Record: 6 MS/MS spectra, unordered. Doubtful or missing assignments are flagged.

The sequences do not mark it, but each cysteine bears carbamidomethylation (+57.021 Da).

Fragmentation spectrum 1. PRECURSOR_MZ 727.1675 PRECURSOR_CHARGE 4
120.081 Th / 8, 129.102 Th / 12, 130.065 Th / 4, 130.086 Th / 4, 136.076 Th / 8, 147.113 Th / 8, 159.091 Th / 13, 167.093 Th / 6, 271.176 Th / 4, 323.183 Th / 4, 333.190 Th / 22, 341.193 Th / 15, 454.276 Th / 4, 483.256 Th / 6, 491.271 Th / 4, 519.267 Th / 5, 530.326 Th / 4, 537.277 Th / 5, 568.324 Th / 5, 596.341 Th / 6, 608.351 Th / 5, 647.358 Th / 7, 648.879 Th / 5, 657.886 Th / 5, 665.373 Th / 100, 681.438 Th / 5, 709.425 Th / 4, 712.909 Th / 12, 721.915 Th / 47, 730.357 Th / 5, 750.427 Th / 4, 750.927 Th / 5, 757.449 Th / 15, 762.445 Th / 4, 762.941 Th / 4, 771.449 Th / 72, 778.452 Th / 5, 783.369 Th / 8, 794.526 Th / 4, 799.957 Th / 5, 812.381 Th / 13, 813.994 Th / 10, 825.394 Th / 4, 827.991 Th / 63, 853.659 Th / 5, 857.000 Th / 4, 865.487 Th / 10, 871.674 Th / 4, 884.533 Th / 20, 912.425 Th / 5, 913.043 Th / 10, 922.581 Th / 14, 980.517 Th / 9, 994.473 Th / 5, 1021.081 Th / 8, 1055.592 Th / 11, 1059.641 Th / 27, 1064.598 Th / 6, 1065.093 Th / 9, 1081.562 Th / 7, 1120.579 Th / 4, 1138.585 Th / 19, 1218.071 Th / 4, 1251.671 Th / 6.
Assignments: no assignments
Rank 1: no reliable match
Neutral mass: 2904.641 Da

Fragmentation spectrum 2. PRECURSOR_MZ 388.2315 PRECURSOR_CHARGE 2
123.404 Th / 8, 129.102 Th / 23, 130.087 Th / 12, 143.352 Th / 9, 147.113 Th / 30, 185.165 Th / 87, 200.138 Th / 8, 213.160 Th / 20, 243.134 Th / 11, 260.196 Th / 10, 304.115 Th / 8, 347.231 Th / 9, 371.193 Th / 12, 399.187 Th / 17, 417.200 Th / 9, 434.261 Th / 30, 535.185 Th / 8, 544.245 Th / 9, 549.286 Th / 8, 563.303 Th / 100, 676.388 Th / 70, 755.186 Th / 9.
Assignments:
ion	m/z
y1 +K	147.11
y2 +I	260.20
y3 +S	347.23
y4 +S	434.26
y5 +E	563.30
y6 +L	676.39
b2 +VL	213.16
y1-H2O	129.10
y1-NH3	130.09
a2	185.17
int LE	243.13
int ESS	304.12
int LESS	417.20
Rank 1: VLESSIK
Confidence: confident, 98%
Elemental formula: C34H62N8O12 | Precursor error: -0.4 ppm | Protein match: Membrane-associated protein Hem (LOC113500624, A0A7E5W9A4) | Neutral mass: 774.448 Da | Order taken from the database: none

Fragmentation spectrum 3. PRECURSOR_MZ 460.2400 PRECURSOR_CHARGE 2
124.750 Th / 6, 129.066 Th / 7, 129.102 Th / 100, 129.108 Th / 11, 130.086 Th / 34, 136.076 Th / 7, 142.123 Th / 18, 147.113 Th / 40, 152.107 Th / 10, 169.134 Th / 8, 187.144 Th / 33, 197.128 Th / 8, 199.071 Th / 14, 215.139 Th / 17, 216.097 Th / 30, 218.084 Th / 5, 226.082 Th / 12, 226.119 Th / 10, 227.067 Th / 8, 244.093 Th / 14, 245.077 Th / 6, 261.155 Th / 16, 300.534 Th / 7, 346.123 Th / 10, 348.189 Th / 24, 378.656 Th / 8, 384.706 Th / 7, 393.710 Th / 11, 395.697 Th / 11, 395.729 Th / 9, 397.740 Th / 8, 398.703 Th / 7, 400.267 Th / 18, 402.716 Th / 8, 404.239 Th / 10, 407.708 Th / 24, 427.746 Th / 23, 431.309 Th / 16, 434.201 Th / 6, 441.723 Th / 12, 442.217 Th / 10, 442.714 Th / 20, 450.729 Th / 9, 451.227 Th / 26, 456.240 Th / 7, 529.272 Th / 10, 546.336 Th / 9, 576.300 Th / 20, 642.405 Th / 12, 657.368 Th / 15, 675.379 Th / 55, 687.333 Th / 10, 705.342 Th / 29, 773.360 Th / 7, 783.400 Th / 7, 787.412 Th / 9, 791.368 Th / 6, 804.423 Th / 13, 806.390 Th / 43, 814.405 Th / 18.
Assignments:
ion	m/z
y1 +K	147.11
y2 +N	261.16
y3 +S	348.19
y5 +DL	576.30
y6 +E	705.34
y7 +T	806.39
b2 +LT	215.14
y1-H2O	129.10
y1-NH3	130.09
y6-H2O	687.33
b2-H2O	197.13
a2	187.14
int TED	346.12
Rank 1: LTEDLSNK
Confidence: fairly confident, 95%
Elemental formula: C38H66N10O16 | Precursor error: -0.4 ppm | Protein match: Nucleoprotein TPR (LOC113495827, A0A7E5VQQ7) | Neutral mass: 918.465 Da | Order taken from the database: D4-L5

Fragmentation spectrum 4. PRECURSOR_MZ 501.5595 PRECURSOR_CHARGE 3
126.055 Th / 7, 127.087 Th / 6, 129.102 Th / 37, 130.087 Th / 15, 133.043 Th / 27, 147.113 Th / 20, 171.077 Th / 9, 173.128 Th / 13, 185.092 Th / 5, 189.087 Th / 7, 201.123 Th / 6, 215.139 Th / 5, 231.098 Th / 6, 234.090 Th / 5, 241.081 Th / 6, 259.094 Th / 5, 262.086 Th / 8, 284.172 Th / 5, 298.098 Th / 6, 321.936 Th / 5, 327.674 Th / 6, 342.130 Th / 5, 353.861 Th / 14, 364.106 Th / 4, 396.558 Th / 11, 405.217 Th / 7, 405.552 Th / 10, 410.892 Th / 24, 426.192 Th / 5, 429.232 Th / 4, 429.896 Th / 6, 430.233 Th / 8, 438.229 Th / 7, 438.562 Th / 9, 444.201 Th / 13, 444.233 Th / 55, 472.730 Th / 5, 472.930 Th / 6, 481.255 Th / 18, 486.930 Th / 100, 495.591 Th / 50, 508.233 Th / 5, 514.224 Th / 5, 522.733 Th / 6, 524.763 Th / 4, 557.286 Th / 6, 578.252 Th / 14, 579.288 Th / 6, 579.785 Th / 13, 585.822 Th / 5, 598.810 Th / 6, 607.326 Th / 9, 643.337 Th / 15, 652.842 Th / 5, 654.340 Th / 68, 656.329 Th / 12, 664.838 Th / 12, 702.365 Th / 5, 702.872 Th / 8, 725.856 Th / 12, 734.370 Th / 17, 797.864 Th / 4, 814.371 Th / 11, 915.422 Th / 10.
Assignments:
ion	m/z
y1 +K	147.11
y2 +H	284.17
y3 +C	444.20
y4 +I	557.29
y5 +P	654.34
y5^2+	327.67
y6 +C	814.37
y7 +T	915.42
y8^2+ +E	522.73
y1-H2O	129.10
y1-NH3	130.09
y3-H2O	426.19
y8-NH3^2+	514.22
y9-H2O^2+	578.25
a2	189.09
int PICH	508.23
imm. C(cam)	133.04
Rank 1: ESIEETCPICHK
Confidence: confident, 99%
Elemental formula: C61H99N17O23S2 | Precursor error: +1.7 ppm | Protein match: Zinc finger protein Xfin-like (LOC113492953, A0A7E5VE32) | Neutral mass: 1501.657 Da | Order taken from the database: E1-E4

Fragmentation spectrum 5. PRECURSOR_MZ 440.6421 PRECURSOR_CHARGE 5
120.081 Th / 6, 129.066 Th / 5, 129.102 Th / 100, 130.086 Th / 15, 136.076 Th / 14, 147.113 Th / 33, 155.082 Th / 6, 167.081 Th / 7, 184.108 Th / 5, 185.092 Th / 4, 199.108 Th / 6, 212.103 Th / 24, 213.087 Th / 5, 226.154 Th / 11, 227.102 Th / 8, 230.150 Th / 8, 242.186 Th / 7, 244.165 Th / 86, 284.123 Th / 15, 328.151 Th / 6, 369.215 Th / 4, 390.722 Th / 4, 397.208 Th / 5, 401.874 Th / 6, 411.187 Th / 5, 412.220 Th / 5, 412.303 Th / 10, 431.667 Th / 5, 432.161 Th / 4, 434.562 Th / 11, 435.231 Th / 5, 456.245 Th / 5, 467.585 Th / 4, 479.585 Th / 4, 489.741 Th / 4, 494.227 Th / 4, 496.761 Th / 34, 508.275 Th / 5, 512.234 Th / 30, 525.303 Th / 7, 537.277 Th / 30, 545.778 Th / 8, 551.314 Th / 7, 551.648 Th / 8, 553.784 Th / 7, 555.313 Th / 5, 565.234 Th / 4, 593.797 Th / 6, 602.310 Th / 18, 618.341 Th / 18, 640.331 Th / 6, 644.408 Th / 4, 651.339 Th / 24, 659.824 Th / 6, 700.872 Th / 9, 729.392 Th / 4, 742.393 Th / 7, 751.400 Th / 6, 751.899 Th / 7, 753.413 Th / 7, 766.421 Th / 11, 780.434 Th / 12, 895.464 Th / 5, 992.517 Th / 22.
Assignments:
ion	m/z
y1 +K	147.11
y2 +P	244.17
y4 +PD	456.25
y7 +PAR	780.43
y7^2+	390.72
y11^2+	618.34
b2 +LK	242.19
b5 +PGE	525.30
b7 +ID	753.41
y1-H2O	129.10
y1-NH3	130.09
y2-H2O	226.15
b5-NH3	508.28
int PGE	284.12
int PET	328.15
int PGEI	397.21
int KPGE	412.22
int PGEID	512.23
int PARPD	537.28
Rank 1: LKPGEIDPNPETKPARPDPK
Confidence: fairly confident, 90%
Elemental formula: C97H159N27O31 | Precursor error: +2.1 ppm | Protein match: Cell division cycle 5-like protein (LOC113500681, A0A7E5WA39) | Neutral mass: 2198.174 Da | Order taken from the database: L1-K2, P3-E5, I6-D7, P8-N9, P10-K13, P14-R16, P17-D18

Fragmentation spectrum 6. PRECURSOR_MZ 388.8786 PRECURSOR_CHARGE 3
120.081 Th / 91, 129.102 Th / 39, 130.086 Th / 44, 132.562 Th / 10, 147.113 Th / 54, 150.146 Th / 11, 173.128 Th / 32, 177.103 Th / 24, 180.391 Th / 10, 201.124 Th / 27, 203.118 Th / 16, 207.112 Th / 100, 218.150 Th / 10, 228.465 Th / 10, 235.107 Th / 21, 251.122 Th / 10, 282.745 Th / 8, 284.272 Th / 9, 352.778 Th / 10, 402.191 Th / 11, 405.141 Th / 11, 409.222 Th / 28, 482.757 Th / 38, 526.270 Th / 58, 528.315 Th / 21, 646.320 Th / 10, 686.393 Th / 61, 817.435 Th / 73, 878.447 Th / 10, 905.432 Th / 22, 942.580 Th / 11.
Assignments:
ion	m/z
y1 +K	147.11
y2 +A	218.15
y7	686.39
y8 +M	817.44
y8^2+	409.22
y9^2+ +F	482.76
y10^2+ +S	526.27
b2 +IS	201.12
y1-H2O	129.10
y1-NH3	130.09
a2	173.13
int SF-CO	207.11
int SF	235.11
imm. F	120.08
Rank 1: ISFMSRPAGAK
Confidence: confident, 98%
Elemental formula: C51H85N15O14S | Precursor error: +1.6 ppm | Protein match: Phosphorylase b kinase regulatory subunit (LOC113507984, A0A7E5X2P8) | Neutral mass: 1163.614 Da | Order taken from the database: S5-G9

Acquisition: The sample derives from Trichoplusia ni. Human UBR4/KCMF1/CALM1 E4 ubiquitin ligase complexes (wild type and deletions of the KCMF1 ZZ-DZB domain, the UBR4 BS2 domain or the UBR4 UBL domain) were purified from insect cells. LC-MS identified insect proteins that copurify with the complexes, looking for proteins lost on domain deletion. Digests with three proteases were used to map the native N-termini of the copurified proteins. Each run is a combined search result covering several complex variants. Recorded for this sample: strain: High Five cells; material: purified recombinant human UBR4/KCMF1/CALM1 complex with copurified insect proteins; extract: HisTrap affinity and size-exclusion purification. Protease used: trypsin. Spectra were recorded on Orbitrap Exploris 480 using HCD fragmentation.